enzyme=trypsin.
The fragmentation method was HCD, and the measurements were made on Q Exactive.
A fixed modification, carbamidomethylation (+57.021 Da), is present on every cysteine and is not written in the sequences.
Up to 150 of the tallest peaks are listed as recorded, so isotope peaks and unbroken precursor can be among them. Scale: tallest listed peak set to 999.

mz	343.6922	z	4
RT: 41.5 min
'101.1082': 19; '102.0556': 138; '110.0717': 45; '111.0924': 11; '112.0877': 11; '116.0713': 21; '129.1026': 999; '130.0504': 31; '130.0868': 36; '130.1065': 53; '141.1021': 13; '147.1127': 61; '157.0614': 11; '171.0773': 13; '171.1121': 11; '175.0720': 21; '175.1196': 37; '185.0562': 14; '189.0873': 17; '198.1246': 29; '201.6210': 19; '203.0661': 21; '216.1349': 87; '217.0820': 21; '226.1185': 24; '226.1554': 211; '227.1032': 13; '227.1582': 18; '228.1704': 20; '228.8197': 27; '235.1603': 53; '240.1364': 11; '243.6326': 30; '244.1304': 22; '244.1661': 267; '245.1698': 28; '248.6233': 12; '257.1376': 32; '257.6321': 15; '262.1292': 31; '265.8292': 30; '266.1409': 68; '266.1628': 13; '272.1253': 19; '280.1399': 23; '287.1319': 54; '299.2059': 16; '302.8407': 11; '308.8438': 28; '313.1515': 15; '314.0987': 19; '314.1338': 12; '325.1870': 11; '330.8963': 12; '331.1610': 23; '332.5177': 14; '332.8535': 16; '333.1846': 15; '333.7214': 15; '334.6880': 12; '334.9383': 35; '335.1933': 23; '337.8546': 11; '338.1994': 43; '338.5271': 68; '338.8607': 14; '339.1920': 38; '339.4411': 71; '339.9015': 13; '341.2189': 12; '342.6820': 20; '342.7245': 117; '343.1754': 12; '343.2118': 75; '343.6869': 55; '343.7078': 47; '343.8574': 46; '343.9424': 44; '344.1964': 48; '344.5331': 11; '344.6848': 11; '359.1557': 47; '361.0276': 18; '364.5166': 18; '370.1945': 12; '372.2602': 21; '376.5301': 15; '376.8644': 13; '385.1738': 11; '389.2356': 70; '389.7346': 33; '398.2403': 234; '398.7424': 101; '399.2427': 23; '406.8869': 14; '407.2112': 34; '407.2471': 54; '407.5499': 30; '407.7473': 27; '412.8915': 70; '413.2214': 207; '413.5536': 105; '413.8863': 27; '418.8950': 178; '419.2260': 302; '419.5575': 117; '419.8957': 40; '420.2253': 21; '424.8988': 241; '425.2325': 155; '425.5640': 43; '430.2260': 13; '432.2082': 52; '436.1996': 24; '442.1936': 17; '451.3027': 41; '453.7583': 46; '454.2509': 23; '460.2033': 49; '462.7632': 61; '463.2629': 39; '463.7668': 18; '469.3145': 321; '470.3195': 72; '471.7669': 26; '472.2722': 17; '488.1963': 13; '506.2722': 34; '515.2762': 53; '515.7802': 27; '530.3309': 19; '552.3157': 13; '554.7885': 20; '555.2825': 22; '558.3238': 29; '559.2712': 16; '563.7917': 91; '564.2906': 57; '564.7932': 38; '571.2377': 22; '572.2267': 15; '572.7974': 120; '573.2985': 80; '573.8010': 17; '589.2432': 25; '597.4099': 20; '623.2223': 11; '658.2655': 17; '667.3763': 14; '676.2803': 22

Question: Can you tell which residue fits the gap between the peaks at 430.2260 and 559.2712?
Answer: Difference 129.0452, in line with glutamate (E) (residue mass 129.0426).

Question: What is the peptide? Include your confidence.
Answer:
  VKDSEESKPKPK - 99%

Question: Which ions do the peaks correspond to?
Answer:
mz,ion
101.11,imm(K)
102.06,imm(E)
129.10,y1-H2O
130.09,y1-NH3
130.11,y1-H2O 13C
147.11,y1
226.16,y2-H2O
227.16,y2-H2O 13C
228.17,b2
228.82,y6^3
235.16,y4^2
244.17,y2
245.17,y2 13C
280.14,b5^2
299.21,y5^2
313.15,internal KDS-H2O
325.19,b3-H2O
331.16,internal KDS
333.72,y6-H2O^2
339.19,parent-H2O^4
339.44,parent-NH3^4
372.26,y3
398.24,y7-H2O^2
398.74,y7-H2O^2 13C
399.24,y7-H2O^2 13C2
407.25,y7^2
407.75,y7^2 13C
424.90,y11^3
425.23,y11^3 13C
425.56,y11^3 13C2
430.23,b4
451.30,y4-H2O
460.20,internal KDSE
462.76,y8-H2O^2
463.26,y8-H2O^2 13C
463.77,y8-H2O^2 13C2
469.31,y4
470.32,y4 13C
471.77,y8^2
472.27,y8^2 13C
506.27,y9-H2O^2
515.28,y9^2
515.78,y9^2 13C
559.27,b5
563.79,y10-H2O^2
564.29,y10-H2O^2 13C
564.79,y10-H2O^2 13C2
572.80,y10^2
573.30,y10^2 13C
573.80,y10^2 13C2
597.41,y5

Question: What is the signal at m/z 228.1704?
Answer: It is b2 at m/z 228.1704: the first 2 residues (VK), charge 1+.